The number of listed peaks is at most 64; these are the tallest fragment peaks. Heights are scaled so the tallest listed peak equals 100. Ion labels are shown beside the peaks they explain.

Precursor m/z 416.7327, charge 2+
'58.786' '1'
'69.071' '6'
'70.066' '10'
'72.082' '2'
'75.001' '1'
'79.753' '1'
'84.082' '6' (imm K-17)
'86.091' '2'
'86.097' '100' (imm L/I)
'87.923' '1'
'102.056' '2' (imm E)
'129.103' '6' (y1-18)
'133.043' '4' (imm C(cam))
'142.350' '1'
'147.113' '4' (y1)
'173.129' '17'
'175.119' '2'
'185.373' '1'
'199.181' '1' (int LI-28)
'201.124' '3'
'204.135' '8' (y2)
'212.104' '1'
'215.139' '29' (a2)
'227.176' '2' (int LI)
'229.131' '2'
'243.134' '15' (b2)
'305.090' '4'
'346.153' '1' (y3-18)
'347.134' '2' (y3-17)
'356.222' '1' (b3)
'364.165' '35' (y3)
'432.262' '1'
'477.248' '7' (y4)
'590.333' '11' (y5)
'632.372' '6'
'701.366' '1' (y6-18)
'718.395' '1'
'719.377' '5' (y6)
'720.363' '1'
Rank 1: IELIC(+57.02)GK [0.99]
Modifications: carbamidomethylation on C5; Error: -1.9 ppm; Matched intensity: 79%; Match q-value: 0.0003; Protein: UDP-glucose 4-epimerase (SMACR_01166, A0A8S8ZHJ5); Residues: 47-53

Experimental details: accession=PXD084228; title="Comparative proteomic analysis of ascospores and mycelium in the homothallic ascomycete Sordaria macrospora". Species: Sordaria macrospora. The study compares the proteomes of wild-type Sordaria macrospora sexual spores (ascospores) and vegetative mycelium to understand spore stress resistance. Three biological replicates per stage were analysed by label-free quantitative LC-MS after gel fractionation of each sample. Experimental condition: genotype: wild type; medium: SWG medium. The peptides come from proteins digested with trypsin. These are HCD spectra acquired on Q Exactive HF.